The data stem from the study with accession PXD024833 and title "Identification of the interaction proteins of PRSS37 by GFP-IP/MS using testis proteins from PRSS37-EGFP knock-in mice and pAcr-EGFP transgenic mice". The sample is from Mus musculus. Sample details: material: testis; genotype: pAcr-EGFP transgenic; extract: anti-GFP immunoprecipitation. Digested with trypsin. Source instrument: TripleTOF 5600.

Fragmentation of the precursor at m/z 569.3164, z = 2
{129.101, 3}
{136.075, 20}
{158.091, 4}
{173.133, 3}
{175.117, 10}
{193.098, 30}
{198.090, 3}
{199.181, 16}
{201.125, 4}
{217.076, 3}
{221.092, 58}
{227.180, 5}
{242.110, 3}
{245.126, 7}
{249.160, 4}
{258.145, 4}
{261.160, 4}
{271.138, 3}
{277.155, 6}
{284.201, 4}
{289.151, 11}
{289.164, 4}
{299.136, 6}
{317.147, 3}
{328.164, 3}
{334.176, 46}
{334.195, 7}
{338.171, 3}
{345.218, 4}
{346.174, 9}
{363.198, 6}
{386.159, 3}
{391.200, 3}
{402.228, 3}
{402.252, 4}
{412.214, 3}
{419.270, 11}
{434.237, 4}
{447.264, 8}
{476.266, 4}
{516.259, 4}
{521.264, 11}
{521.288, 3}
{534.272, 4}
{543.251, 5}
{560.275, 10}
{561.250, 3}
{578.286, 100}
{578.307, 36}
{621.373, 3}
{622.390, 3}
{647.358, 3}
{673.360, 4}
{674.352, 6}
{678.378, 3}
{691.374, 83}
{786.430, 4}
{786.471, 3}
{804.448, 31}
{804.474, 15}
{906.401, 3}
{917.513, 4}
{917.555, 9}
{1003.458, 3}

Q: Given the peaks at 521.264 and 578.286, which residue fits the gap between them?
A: The step is 57.022; glycine (G) has residue mass 57.021 and matches it.

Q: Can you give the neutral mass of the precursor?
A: 1136.618 Da, which is the difference m/z − 1.00728 multiplied by 2.

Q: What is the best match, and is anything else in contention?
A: GYLLIGSATSR
Posterior probability: 0.99

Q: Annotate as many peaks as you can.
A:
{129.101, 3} ?
{136.075, 20} imm. Y
{158.091, 4} y1-NH3
{173.133, 3} ?
{175.117, 10} y1
{193.098, 30} a2
{198.090, 3} ?
{199.181, 16} ?
{201.125, 4} ?
{217.076, 3} ?
{221.092, 58} b2
{227.180, 5} ?
{242.110, 3} ?
{245.126, 7} y2-NH3
{249.160, 4} internal YL-CO
{258.145, 4} internal IGS
{261.160, 4} ?
{271.138, 3} ?
{277.155, 6} internal YL
{284.201, 4} ?
{289.151, 11} ?
{289.164, 4} ?
{299.136, 6} ?
{317.147, 3} internal GSAT
{328.164, 3} ?
{334.176, 46} b3
{334.195, 7} ?
{338.171, 3} ?
{345.218, 4} ?
{346.174, 9} y3-NH3
{363.198, 6} y3
{386.159, 3} ?
{391.200, 3} ?
{402.228, 3} ?
{402.252, 4} ?
{412.214, 3} ?
{419.270, 11} ?
{434.237, 4} y4
{447.264, 8} b4
{476.266, 4} ?
{516.259, 4} ?
{521.264, 11} y5
{521.288, 3} ?
{534.272, 4} ?
{543.251, 5} ?
{560.275, 10} y6-H2O
{561.250, 3} ?
{578.286, 100} y6
{578.307, 36} ?
{621.373, 3} ?
{622.390, 3} ?
{647.358, 3} ?
{673.360, 4} y7-H2O
{674.352, 6} y7-NH3
{678.378, 3} ?
{691.374, 83} y7
{786.430, 4} ?
{786.471, 3} ?
{804.448, 31} y8
{804.474, 15} ?
{906.401, 3} ?
{917.513, 4} ?
{917.555, 9} y9
{1003.458, 3} ?

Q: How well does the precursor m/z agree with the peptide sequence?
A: Theoretical m/z = 569.3168, thus error = -0.6 ppm.

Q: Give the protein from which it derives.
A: Zona pellucida sperm-binding protein 3 receptor (Zp3r, Q60736), residues 126 to 136.

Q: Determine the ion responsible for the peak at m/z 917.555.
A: Peak at m/z 917.555, assigned y9: the last 9 residues (LLIGSATSR), charge 1+.